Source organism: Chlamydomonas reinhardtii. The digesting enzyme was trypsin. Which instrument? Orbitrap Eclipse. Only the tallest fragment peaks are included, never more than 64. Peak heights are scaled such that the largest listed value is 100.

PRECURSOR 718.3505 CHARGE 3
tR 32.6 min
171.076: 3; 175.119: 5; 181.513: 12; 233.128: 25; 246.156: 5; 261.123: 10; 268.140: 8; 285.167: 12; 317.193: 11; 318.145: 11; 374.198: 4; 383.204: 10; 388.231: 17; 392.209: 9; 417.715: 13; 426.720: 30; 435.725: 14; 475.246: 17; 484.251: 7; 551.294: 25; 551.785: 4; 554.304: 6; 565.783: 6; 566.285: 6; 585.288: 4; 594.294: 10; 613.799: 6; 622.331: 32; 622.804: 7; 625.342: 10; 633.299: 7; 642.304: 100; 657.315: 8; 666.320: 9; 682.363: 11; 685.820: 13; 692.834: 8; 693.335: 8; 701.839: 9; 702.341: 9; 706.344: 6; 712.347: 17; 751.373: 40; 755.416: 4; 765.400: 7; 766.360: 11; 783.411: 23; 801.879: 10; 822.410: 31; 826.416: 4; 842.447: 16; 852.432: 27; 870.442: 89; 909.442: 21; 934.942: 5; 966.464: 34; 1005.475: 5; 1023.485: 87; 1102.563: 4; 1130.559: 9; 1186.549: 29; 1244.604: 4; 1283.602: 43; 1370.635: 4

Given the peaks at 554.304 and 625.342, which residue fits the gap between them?
The match is alanine (A): gap 71.038, residue mass 71.037.

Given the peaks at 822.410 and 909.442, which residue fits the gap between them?
Gap: 87.032 | Match: serine (S) | Residue mass: 87.032

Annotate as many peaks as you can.
175.12: y1
233.13: internal PY-CO
246.16: y2
261.12: internal PY
268.14: b2-NH3
285.17: b2
317.19: y3
318.15: internal PYG
383.20: b8-H2O++
388.23: y4
392.21: b8++
426.72: b9-H2O++
435.73: b9++
475.25: b10-H2O++
484.25: b10++
551.29: y5
554.30: b5
565.78: b11++
566.29: b11++ isotope
585.29: b12-H2O++
594.29: b12++
613.80: b13-H2O++
622.33: y6
622.80: b13++
625.34: b6
633.30: y13-H2O++
642.30: y13++
657.32: b14-H2O++
666.32: b14++
682.36: b7
685.82: y14++
692.83: b15-H2O++
693.34: b15-H2O++ isotope
701.84: b15++
702.34: b15++ isotope
712.35: precursor-H2O+++
751.37: y7
755.42: a8
765.40: b8-H2O
766.36: b16++
783.41: b8
801.88: b17++
822.41: y8
842.45: a9
852.43: b9-H2O
870.44: b9
909.44: y9
934.94: y20++
966.46: y10
1005.48: y11-H2O
1023.49: y11
1102.56: a11
1130.56: b11
1186.55: y12
1244.60: b13
1283.60: y13
1370.64: y14

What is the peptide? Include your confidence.
  QRPATAGTSPYGGSAEAYAAAR (98%)

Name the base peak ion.
m/z 642.304: y13++, the last 13 residues (PYGGSAEAYAAAR), charge 2+.

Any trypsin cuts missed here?
Missed sites: 0.

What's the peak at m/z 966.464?
You are looking at y10 at m/z 966.464, which corresponds to the last 10 residues (GSAEAYAAAR), charge 1+.